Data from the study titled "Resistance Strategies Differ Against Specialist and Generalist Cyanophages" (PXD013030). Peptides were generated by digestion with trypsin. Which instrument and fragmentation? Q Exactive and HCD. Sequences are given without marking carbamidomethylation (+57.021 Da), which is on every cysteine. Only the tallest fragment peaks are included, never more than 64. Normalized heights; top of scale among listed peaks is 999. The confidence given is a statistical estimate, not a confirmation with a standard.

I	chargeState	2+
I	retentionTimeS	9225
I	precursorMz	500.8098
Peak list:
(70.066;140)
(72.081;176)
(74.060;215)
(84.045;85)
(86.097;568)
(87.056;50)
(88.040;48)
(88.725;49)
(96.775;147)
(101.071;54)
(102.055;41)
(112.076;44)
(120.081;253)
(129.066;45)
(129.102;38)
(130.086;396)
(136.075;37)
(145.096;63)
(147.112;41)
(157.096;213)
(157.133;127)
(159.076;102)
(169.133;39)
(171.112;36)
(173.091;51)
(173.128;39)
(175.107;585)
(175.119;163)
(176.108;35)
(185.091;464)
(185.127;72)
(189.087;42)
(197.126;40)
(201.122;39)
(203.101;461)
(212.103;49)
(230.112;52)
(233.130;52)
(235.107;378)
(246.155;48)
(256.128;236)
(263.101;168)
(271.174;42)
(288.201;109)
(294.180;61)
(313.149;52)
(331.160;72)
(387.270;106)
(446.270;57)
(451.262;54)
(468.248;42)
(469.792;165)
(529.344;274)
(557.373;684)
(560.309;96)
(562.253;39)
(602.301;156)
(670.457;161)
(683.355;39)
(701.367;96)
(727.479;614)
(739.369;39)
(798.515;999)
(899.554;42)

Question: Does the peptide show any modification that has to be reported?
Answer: None to report.

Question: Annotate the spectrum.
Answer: 175.119 (y1), 288.201 (y2), 387.270 (y3), 557.373 (y5), 670.457 (y6), 727.479 (y7), 798.515 (y8), 899.554 (y9), 203.101 (b2), 331.160 (b4), 271.174 (y2-NH3), 185.091 (b2-H2O), 256.128 (b3-H2O), 313.149 (b4-H2O), 74.060 (a1), 175.107 (a2), 101.071 (int(AG-CO)), 129.066 (int(AG)), 145.096 (int(TA-CO)), 171.112 (int(GL)), 173.091 (int(TA)), 212.103 (int(TAG-H2O)), 230.112 (int(TAG)), 72.081 (V immonium), 86.097 (L/I immonium), 176.108 (a2 iso1)

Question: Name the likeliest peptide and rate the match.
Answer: TTAGLGLVLR
Certainty: near certain, 99%
Next best: none

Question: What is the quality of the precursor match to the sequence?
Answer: That is an error of -2.6 ppm, since the calculated m/z is 500.8111.